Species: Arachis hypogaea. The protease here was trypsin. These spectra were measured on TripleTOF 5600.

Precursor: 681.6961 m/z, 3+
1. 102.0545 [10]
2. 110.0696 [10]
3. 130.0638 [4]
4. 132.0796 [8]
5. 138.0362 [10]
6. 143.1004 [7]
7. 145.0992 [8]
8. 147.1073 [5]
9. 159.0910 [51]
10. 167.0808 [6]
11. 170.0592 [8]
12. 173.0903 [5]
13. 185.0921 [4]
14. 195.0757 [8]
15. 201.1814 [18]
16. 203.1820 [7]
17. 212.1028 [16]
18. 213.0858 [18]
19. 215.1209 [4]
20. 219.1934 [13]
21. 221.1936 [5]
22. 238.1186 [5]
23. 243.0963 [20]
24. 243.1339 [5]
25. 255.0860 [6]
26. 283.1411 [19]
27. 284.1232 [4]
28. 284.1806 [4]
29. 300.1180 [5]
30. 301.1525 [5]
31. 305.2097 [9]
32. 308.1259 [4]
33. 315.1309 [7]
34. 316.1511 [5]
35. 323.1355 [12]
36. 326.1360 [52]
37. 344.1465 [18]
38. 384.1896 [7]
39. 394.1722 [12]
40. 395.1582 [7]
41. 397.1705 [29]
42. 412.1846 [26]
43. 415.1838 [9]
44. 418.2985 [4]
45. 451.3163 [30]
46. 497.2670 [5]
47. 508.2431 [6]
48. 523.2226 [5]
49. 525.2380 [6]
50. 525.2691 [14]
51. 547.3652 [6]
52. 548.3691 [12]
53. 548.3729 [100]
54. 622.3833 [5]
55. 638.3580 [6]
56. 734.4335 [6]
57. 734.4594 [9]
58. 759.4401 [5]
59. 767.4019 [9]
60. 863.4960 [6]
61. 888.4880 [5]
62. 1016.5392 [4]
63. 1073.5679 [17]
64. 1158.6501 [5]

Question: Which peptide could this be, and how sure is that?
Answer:
  (ac)-AETAQPNAELLEWPK(itraq8), firm, 99%

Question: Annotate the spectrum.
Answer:
ion	m/z
y1	451.32
y2	548.37
y3	734.46
y4	863.50
b2	243.10
b3	344.15
b4	415.18
b3-H2O	326.14
b4-H2O	397.17
b5-H2O	525.24
a3	316.15
int PNA	283.14
int TAQ	301.15
int NAE	315.13
int PNAE	412.18
int PNAEL	525.27
Imm-E	102.05
Imm-W	159.09

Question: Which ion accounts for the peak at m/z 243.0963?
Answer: The ion observed at m/z 243.0963 is b2. It represents the first 2 residues (AE), charge 1+.

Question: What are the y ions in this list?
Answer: y1, y2, y3 and y4.